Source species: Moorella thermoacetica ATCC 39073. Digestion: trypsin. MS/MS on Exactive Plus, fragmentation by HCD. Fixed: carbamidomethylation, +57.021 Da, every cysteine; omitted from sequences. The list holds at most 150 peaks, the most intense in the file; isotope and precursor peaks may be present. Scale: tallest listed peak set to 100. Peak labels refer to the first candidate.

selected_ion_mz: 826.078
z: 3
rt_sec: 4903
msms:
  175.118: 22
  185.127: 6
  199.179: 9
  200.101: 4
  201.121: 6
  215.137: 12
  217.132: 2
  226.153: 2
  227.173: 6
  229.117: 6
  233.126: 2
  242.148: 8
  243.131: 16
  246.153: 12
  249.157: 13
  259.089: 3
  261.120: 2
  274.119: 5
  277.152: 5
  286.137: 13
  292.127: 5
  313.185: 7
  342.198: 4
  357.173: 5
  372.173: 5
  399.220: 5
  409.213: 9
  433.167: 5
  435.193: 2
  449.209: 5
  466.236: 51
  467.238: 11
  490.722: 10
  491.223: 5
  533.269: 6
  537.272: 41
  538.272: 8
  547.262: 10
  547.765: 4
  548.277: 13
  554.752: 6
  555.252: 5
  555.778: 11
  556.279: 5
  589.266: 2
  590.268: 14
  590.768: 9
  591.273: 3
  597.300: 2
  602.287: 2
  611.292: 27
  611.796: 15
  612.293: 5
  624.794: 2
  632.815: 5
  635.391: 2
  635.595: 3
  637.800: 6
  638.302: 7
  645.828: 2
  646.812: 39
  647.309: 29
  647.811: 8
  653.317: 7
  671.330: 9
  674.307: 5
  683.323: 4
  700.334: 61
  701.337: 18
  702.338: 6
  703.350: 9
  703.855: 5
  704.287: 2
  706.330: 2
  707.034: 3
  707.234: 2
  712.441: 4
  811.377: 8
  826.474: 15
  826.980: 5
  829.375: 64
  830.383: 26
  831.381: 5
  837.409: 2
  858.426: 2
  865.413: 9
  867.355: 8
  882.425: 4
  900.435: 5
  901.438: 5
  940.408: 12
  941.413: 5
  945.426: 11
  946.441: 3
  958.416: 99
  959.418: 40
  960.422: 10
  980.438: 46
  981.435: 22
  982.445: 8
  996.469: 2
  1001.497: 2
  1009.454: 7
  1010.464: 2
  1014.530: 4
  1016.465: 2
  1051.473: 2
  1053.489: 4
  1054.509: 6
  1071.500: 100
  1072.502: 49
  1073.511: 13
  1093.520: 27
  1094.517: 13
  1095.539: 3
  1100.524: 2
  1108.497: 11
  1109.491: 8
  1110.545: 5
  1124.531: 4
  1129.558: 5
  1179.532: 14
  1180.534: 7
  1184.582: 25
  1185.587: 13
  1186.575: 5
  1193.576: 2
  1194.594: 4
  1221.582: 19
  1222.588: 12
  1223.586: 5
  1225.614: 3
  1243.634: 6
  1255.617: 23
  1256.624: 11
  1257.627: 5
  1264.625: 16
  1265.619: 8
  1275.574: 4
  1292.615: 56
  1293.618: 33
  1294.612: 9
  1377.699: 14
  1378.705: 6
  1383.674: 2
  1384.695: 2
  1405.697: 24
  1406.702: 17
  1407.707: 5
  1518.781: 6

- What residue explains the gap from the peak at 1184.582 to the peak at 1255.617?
  The match is alanine (A): gap 71.035, residue mass 71.037.

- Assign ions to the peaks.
  175.118 y1, 246.153 y2, 409.213 y3, 466.236 y4, 537.272 y5, 700.334 y6, 829.375 y7, 958.416 y8, 1071.500 y9, 1184.582 y10, 1255.617 y11, 1383.674 y12, 1100.524 y19++, 277.152 b2, 548.277 b4, 865.413 b7, 980.438 b8, 490.722 b8++, 1093.520 b9, 547.262 b9++, 1221.582 b10, 611.292 b10++, 1292.615 b11, 646.812 b11++, 1405.697 b12, 703.350 b12++, 1518.781 b13, 449.209 y4-NH3, 940.408 y8-H2O, 1053.489 y9-H2O, 602.287 b10-H2O++, 637.800 b11-H2O++, 638.302 b11-NH3++, 249.157 a2, 1193.576 a10, 1264.625 a11, 1377.699 a12, 185.127 internal-AI, 199.179 internal-IL-CO, 200.101 internal-QA, 201.121 internal-DL-CO, 215.137 internal-LE-CO, 227.173 internal-IL, 229.117 internal-DL, 242.148 internal-LQ, 243.131 internal-LE, 259.089 internal-EE, 292.127 internal-YAG, 313.185 internal-LQA, 357.173 internal-DLQ, 372.173 internal-LEE, 433.167 internal-PGYD, 435.193 internal-YDR, 674.307 internal-PGYDLQ, 467.238 y4 13C, 491.223 b8++ 13C, 538.272 y5 13C, 547.765 b9++ 13C, 611.796 b10++ 13C, 612.293 b10++ 13C2, 647.309 b11++ 13C, 647.811 b11++ 13C2, 701.337 y6 13C, 702.338 y6 13C2, 703.855 b12++ 13C, 830.383 y7 13C, 831.381 y7 13C2, 941.413 y8-H2O 13C, 959.418 y8 13C, 960.422 y8 13C2, 981.435 b8 13C, 982.445 b8 13C2, 1072.502 y9 13C, 1073.511 y9 13C2, 1094.517 b9 13C, 1185.587 y10 13C, 1222.588 b10 13C, 1223.586 b10 13C2, 1256.624 y11 13C, 1257.627 y11 13C2, 1265.619 a11 13C, 1293.618 b11 13C, 1294.612 b11 13C2, 1378.705 a12 13C, 1406.702 b12 13C, 1407.707 b12 13C2

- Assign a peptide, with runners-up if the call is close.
  IYDRPGYDLQAILEEYAGYAR - high

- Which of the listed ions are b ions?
  b2, b4, b7, b8, b9, b10, b11, b12 and b13.